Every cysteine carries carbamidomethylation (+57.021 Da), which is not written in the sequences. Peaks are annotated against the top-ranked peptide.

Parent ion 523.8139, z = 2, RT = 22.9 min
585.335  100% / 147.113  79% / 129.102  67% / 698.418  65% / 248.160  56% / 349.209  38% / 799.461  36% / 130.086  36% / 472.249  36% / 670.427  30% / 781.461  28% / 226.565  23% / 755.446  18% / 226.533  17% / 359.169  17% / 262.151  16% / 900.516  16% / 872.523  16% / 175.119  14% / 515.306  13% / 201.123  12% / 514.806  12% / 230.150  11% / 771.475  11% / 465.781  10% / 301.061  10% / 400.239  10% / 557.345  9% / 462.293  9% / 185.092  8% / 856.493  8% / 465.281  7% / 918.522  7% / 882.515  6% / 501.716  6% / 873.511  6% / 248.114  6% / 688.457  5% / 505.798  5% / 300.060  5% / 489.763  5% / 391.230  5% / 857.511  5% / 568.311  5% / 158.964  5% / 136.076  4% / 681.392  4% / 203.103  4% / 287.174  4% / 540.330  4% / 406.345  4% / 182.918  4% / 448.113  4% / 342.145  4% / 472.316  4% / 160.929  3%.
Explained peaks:
ion	m/z
y1-18	129.102
y1-17	130.086
y1	147.113
int(TT-18)	185.092
int(TT)	203.103
y2-18	230.150
y2	248.160
b3-17	342.145
y3	349.209
b3	359.169
b7-18^2+	391.230
b7^2+	400.239
y4	462.293
b4	472.249
prec-18^2+	514.806
prec-17^2+	515.306
b5-17	568.311
b5	585.335
a6	670.427
b6-17	681.392
y6	688.457
b6	698.418
a7	771.475
b7-18	781.461
b7	799.461
a8	872.523
b8-18	882.515
b8	900.516
Sequence: RSDLIITTK - confident
Precursor error: +0.1 ppm
Cleavages seen: 6 of 8
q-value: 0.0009
Observed mass: 1045.613 Da
Order not fixed by the main ion series: R1-D3

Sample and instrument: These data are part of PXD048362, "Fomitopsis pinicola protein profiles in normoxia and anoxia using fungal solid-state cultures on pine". The sample was sourced from Fomitopsis pinicola. The sample was digested using trypsin. Measured on Orbitrap Exploris 480.